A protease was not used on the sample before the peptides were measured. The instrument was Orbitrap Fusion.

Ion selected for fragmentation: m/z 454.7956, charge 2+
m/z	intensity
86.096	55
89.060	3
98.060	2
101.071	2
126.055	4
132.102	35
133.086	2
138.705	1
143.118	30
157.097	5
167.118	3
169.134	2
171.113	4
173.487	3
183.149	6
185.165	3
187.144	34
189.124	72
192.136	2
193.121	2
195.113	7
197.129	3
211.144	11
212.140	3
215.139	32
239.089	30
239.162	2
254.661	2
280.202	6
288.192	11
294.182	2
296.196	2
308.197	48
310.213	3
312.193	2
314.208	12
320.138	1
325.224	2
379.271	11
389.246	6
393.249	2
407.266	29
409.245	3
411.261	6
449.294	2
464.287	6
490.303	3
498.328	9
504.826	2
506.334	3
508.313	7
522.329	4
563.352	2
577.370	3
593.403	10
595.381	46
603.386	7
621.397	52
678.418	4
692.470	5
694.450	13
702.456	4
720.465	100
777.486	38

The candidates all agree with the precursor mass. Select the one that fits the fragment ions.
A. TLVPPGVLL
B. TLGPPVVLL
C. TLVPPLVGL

It's C: TLVPPLVGL.

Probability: 99%
Peak assignments: 720.465 [b7], 189.124 [y2], 86.096 [imm(L/I)], 621.397 [b6], 308.197 [internal PPL], 595.381 [y6], 777.486 [b8], 132.102 [y1], 187.144 [a2], 215.139 [b2], 407.266 [internal LVPP], 694.450 [y7], 314.208 [b3], 288.192 [y3], 211.144 [internal PL], 593.403 [a6], 498.328 [y5], 508.313 [b5], 603.386 [b6-H2O], 195.113 [internal PP], 464.287 [internal PPLVG], 411.261 [b4], 183.149 [internal PL-CO], 692.470 [a7], 157.097 [internal VG], 171.113 [y2-H2O], 702.456 [b7-H2O], 310.213 [internal LVP], 197.129 [b2-H2O], 167.118 [internal PP-CO], 490.303 [b5-H2O], 296.196 [b3-H2O], 393.249 [b4-H2O], 294.182 [internal VPP]